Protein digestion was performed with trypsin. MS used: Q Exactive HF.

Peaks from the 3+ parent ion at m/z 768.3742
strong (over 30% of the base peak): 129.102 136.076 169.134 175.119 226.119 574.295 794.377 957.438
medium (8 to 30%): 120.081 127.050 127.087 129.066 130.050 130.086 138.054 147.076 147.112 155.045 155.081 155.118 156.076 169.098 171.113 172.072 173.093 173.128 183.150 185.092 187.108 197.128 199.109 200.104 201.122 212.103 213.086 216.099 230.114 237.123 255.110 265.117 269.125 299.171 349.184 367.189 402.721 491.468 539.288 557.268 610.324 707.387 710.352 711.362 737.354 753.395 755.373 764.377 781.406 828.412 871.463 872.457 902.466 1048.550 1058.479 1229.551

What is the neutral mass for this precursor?
In daltons, 2302.101, from (m/z − 1.00728) × 3.

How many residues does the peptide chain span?
It has 22 residues.

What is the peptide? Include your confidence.
GNPVADRAPPVGNTYGYPQSSR (prob. 0.99)

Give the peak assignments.
136.076 → immonium Y
155.045 → b(2)-NH3
169.098 → int(AP)
169.134 → int(PV-CO)
171.113 → int(VA)
172.072 → b(2)
175.119 → y(1)
197.128 → int(PV)
212.103 → int(NP)
216.099 → int(NT)
226.119 → int(PQ)
237.123 → int(TY-CO)
265.117 → int(TY)
269.125 → b(3)
349.184 → y(3)
557.268 → y(5)-NH3
574.295 → y(5)
710.352 → b(7)
737.354 → y(6)
753.395 → a(8)
755.373 → b(15)++
764.377 → b(8)-NH3
781.406 → b(8)
794.377 → y(7)
957.438 → y(8)
1058.479 → y(9)
1229.551 → y(11)

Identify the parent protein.
Vacuolar protein sorting-associated protein 27 (CNMCM8927_007343, A0AAN5YN42, Aspergillus lentulus), residues 487 to 508; it is shared, with other genes numbering 1.

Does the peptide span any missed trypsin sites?
Missed cleavage count: 1; located after R7.